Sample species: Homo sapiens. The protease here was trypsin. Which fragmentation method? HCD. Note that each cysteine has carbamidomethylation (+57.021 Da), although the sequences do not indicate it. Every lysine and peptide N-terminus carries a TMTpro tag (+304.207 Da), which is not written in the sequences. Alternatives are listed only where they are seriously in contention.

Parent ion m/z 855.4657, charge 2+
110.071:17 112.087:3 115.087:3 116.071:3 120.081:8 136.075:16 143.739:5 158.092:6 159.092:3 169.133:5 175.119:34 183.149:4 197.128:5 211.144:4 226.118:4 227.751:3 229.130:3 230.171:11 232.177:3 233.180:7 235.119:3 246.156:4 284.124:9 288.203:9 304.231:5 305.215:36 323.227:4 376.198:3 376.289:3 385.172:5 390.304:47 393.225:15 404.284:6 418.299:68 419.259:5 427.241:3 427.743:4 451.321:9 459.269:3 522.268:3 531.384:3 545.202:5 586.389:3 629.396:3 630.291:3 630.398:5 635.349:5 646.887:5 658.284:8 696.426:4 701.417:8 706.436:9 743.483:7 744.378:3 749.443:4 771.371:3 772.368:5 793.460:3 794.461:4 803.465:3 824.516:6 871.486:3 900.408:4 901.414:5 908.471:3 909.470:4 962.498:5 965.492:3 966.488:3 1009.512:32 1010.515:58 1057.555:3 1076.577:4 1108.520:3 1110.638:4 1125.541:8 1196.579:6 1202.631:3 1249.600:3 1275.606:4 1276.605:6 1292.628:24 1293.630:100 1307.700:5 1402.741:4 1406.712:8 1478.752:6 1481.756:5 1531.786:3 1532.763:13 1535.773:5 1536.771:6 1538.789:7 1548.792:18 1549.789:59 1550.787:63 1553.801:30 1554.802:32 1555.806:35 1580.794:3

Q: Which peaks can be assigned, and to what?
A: [(175.119, "y1"), (246.156, "y2"), (393.225, "y3"), (522.268, "y4"), (635.349, "y5"), (908.471, "y7"), (1009.512, "y8"), (1292.628, "y11"), (418.299, "b1"), (586.389, "b3"), (701.417, "b4"), (962.498, "b6"), (158.092, "y1-17"), (229.130, "y2-17"), (376.198, "y3-17"), (1275.606, "y11-17"), (390.304, "a1"), (284.124, "internal-PAD"), (385.172, "internal-PADT"), (545.202, "internal-PADTC"), (658.284, "internal-PADTCL"), (112.087, "imm. R-17"), (120.081, "imm. F"), (305.215, "intact tag"), (1276.605, "y11-17 isotope")]

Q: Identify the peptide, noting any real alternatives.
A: LPADTCLLEFAR (0.99)